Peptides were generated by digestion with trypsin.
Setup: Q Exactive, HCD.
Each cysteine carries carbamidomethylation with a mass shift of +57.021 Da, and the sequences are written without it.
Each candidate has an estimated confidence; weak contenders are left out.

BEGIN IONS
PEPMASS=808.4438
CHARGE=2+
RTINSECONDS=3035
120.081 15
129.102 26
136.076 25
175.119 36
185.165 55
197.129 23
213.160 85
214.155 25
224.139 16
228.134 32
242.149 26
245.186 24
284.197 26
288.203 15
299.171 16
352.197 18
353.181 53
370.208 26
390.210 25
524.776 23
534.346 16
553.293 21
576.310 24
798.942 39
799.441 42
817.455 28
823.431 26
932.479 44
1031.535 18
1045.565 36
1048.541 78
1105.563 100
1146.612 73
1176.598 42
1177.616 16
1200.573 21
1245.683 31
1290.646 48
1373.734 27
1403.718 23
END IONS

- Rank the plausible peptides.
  {"VIINAGPQSSDFVIR": "99%"}

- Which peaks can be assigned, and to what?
  120.081 is imm F, 175.119 is y1, 185.165 is a2, 213.160 is b2, 228.134 is internal IN, 288.203 is y2, 299.171 is internal INA, 524.776 is y9^2, 799.441 is prec-H2O^2, 823.431 is y7, 1048.541 is y9, 1105.563 is y10, 1176.598 is y11, 1290.646 is y12, 1403.718 is y13
Likely co-fragmented peptide: QLQVTLDQLSVSQR/2 at m/z 807.94, with 242.149 is b2, 370.208 is b3, 390.210 is y3, 576.310 is y5, 817.455 is y7, 932.479 is y8, 1045.565 is y9, 1146.612 is y10, 1245.683 is y11, 1373.734 is y12